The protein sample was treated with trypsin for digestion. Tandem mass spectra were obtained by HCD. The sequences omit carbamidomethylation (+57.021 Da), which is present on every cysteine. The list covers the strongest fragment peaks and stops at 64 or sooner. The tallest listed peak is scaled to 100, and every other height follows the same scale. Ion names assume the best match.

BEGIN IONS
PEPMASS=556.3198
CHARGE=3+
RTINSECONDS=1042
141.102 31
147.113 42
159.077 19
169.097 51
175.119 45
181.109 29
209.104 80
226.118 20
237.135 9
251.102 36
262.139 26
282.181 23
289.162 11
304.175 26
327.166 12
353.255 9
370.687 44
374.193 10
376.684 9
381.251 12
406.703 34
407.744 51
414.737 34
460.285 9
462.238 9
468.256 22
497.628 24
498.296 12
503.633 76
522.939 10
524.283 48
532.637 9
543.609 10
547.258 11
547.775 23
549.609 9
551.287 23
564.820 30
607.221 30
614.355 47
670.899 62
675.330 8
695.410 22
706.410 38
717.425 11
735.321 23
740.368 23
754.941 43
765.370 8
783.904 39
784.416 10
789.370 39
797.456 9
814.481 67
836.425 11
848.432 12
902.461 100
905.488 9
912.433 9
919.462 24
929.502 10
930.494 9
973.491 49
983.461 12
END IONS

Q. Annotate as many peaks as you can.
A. y1 = 147.113; y4 = 460.285; y7 = 717.425; y8 = 814.481; y8^2 = 407.744; y9 = 929.502; y11^2 = 564.820; y12^2 = 614.355; y13^2 = 670.899; y14^2 = 706.410; y15^2 = 754.941; y15^3 = 503.633; b2 = 159.077; b4 = 327.166; y8-NH3 = 797.456; internal PAL = 282.181; internal PALV = 381.251

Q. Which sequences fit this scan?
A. ASPALVAKDPGTVANKK, 0.99